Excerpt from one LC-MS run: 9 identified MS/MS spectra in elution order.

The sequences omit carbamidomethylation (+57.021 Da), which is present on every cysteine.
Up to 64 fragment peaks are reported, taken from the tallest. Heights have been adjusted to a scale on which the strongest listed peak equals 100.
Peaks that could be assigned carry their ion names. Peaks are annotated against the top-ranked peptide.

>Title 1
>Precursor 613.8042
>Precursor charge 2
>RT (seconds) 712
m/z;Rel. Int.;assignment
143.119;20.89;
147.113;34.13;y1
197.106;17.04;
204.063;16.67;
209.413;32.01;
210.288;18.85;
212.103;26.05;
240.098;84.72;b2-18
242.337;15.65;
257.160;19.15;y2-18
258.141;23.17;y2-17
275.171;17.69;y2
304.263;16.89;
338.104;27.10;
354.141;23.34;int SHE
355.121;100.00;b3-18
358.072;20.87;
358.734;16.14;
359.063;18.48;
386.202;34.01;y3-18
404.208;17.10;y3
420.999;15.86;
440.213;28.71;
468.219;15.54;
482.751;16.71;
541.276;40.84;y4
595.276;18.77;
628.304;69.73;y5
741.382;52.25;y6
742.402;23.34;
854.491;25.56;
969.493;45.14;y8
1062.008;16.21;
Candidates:
1. EQDLLSHEQK (near certain, 99%)
Calculated monoisotopic mass: 1225.5939 Da
From protein: Semenogelin-1 (SEMG1, P04279)
Organism: Homo sapiens
Observed mass: 1225.594 Da

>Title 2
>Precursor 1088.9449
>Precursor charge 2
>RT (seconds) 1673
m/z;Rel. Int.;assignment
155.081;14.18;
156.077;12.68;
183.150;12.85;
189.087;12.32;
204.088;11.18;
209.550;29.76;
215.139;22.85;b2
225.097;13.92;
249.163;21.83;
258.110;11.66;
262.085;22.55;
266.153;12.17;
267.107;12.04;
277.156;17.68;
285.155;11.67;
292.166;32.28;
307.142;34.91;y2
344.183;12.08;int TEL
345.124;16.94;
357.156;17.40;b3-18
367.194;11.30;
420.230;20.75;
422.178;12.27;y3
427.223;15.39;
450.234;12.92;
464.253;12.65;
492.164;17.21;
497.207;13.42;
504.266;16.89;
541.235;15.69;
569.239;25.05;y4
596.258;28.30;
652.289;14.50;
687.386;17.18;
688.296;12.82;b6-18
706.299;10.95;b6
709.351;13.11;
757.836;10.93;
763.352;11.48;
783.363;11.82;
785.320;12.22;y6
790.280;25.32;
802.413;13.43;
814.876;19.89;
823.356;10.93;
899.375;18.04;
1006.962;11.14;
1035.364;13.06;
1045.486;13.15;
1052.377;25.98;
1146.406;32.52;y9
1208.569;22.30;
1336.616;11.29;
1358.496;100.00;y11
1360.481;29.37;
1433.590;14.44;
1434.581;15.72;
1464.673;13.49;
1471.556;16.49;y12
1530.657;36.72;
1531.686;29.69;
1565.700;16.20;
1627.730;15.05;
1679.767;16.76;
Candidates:
1. LTCTTELPDSCNTDFDCK (very likely, 90%)
Calculated monoisotopic mass: 2175.8759 Da
From protein: WAP four-disulfide core domain protein 8 (WFDC8, Q8IUA0)
Organism: Homo sapiens
Observed mass: 2175.875 Da

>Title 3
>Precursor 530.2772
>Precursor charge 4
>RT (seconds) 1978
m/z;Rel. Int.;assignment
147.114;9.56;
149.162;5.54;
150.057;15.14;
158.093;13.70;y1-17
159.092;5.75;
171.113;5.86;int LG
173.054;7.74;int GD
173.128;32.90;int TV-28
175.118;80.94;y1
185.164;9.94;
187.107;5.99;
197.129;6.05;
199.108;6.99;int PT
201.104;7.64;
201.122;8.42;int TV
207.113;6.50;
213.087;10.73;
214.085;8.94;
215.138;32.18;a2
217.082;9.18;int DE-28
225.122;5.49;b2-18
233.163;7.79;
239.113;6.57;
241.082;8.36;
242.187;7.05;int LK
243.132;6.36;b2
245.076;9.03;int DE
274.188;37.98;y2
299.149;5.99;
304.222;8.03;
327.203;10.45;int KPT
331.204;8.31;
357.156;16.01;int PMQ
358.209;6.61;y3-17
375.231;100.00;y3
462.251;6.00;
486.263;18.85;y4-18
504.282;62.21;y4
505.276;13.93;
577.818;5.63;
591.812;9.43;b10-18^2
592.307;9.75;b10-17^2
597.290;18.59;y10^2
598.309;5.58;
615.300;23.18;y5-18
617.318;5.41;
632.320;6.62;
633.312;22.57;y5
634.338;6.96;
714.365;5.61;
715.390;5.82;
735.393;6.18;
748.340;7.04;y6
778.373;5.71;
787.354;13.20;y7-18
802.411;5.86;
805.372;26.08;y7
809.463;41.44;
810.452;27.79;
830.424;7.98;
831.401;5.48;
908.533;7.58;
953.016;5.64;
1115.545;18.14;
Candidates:
1. ELKPTKPMQFLGDEETVR (near certain, 99%)
Calculated monoisotopic mass: 2117.0827 Da
From protein: Phosphoglycerate mutase 2 (PGAM2, P15259)
Organism: Homo sapiens
Observed mass: 2117.080 Da

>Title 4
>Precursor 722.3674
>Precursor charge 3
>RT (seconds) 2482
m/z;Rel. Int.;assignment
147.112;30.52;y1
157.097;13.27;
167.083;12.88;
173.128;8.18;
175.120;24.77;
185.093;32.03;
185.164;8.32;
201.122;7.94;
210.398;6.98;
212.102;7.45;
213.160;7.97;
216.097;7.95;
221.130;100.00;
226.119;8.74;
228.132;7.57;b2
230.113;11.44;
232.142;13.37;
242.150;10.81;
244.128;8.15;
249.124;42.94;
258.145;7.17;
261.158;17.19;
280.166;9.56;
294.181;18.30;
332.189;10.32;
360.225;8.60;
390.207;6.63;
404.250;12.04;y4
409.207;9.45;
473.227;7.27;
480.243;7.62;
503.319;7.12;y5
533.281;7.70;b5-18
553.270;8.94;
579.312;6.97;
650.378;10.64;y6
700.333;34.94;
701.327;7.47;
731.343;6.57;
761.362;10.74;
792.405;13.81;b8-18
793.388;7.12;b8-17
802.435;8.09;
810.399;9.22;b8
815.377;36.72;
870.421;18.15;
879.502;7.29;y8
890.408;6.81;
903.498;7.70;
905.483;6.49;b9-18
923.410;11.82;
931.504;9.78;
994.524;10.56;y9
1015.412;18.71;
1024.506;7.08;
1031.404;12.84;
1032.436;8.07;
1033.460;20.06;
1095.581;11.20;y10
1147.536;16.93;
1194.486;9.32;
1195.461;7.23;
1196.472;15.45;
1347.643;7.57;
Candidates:
1. NLHSVTGTLM[Oxidation]TDTQFVSAVK (very likely, 90%)
Calculated monoisotopic mass: 2164.0834 Da
From protein: A-kinase anchor protein 3 (AKAP3, O75969)
Organism: Homo sapiens
Observed mass: 2164.080 Da

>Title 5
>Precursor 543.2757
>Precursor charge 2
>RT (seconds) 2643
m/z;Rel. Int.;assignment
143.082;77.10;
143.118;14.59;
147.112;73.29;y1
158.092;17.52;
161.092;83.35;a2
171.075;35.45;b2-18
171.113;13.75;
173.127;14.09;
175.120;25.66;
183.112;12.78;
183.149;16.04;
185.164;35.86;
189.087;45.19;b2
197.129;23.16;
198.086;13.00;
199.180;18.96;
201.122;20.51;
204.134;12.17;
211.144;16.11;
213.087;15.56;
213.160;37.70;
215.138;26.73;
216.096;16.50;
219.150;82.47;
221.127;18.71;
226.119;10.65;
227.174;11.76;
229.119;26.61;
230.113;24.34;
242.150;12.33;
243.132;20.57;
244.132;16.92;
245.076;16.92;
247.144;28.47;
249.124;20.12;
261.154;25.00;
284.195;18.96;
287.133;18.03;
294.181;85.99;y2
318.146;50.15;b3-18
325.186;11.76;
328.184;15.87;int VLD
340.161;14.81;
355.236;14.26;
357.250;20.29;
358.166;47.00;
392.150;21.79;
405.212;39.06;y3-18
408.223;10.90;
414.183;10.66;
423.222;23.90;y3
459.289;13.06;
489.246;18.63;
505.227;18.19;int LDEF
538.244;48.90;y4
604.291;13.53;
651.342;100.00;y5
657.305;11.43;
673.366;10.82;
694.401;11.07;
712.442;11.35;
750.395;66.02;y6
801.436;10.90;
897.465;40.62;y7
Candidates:
1. STFVLDEFK (very likely, 90%)
Calculated monoisotopic mass: 1084.5441 Da
From protein: Elongation factor 1-gamma (EEF1G, P26641)
Organism: Homo sapiens
Observed mass: 1084.537 Da

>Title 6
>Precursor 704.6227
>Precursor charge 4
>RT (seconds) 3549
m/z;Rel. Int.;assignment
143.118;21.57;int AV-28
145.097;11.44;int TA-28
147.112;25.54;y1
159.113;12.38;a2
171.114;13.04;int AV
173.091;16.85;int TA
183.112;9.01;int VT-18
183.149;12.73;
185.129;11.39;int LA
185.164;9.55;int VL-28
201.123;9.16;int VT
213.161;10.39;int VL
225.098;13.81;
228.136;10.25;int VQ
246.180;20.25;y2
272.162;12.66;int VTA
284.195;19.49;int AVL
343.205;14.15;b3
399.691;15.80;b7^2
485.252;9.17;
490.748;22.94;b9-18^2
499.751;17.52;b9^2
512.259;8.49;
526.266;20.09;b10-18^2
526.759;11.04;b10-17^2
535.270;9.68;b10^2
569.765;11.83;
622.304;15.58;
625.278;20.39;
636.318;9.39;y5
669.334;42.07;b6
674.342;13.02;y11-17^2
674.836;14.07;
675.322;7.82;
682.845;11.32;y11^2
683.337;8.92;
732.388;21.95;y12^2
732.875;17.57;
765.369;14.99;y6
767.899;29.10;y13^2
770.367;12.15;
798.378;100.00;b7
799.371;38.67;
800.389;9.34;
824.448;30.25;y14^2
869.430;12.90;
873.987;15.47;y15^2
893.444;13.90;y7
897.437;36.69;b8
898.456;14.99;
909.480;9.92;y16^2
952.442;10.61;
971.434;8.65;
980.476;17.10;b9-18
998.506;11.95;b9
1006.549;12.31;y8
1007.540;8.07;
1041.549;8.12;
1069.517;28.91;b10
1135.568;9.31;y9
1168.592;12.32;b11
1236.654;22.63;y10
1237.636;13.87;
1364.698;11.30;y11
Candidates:
1. SVRPNDEVTAVLAVQTELKECMVVK (near certain, 99%)
Calculated monoisotopic mass: 2814.4620 Da
From protein: Prolactin-inducible protein (PIP, P12273)
Organism: Homo sapiens
Observed mass: 2814.462 Da

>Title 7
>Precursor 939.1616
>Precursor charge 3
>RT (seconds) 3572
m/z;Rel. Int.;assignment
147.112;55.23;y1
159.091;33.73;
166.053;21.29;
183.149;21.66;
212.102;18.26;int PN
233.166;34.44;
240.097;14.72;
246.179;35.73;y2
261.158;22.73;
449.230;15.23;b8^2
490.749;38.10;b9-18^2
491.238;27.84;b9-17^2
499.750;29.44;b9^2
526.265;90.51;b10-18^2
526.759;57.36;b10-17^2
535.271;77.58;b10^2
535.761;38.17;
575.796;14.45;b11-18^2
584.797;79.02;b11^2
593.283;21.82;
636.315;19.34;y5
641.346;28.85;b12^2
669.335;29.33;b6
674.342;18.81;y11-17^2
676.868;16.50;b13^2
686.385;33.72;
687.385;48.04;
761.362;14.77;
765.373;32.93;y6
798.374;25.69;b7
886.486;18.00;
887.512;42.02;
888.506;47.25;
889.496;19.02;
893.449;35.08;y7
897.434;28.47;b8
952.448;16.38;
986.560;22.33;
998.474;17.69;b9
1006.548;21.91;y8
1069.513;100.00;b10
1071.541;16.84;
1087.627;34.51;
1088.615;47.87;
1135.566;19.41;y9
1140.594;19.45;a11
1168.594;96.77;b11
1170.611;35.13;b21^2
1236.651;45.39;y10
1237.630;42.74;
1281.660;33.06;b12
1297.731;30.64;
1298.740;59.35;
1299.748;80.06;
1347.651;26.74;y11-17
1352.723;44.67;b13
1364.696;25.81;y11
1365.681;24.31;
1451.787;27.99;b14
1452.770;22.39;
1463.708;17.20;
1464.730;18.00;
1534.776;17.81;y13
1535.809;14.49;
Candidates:
1. SVRPNDEVTAVLAVQTELKECMVVK (near certain, 99%)
Calculated monoisotopic mass: 2814.4620 Da
From protein: Prolactin-inducible protein (PIP, P12273)
Organism: Homo sapiens
Observed mass: 2814.463 Da

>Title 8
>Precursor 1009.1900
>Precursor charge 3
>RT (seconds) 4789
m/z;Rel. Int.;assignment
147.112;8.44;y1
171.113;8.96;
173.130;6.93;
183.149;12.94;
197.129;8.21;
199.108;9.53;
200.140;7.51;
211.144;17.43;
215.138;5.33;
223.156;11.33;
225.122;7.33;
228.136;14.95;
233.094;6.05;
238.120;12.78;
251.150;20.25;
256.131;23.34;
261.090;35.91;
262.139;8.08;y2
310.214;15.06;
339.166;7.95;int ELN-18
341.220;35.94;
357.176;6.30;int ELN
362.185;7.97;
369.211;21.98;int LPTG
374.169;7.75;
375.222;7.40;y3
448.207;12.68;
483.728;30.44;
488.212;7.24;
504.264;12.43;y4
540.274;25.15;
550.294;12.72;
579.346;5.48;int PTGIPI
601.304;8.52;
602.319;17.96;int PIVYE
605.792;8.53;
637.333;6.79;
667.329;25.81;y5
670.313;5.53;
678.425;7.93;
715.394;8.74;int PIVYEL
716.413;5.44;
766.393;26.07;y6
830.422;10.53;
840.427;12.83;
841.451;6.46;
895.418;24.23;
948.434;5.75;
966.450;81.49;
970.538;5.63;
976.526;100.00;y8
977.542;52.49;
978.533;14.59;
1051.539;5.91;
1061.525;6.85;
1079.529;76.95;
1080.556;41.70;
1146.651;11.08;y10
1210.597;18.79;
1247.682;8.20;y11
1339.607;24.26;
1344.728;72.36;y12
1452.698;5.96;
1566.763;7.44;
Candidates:
1. HVEGLSEEAIM[Oxidation]ELNLPTGIPIVYELDK (very likely, 90%)
Calculated monoisotopic mass: 3024.5366 Da
From protein: Probable phosphoglycerate mutase 4 (PGAM4, Q8N0Y7)
Organism: Homo sapiens
Observed mass: 3024.548 Da

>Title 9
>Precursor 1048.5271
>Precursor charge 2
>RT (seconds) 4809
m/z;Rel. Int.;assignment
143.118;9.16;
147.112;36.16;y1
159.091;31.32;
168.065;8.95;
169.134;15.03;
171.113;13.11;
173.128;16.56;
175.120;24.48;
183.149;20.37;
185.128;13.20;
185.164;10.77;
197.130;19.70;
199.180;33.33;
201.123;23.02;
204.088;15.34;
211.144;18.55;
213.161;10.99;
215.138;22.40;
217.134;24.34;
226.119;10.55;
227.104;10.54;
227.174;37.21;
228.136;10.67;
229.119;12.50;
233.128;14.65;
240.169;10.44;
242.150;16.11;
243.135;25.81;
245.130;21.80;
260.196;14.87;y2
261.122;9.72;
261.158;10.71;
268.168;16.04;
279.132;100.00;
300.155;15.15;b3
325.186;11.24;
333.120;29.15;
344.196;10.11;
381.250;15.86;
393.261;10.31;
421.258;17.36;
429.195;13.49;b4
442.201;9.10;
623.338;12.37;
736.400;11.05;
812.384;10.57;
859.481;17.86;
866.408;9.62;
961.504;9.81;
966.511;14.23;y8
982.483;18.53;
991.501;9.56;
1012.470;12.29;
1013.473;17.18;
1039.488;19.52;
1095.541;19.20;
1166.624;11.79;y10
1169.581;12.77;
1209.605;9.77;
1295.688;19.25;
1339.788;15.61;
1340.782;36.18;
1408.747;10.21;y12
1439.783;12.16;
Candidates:
1. ADLEMQIESLTEELAYLK (very likely, 90%)
Calculated monoisotopic mass: 2095.0395 Da
From protein: Keratin, type I cytoskeletal 10 (KRT10, P13645)
Organism: Homo sapiens
Observed mass: 2095.040 Da

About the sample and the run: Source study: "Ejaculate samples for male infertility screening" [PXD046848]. Species sampled: Homo sapiens. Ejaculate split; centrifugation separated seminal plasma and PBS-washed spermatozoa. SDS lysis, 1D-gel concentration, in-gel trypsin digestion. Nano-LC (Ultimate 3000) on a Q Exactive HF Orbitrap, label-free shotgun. Conditions of this sample: material: seminal plasma; clinical group: healthy normozoospermic fertile. Proteolysis: trypsin. Mass spectrometer used: Q Exactive HF.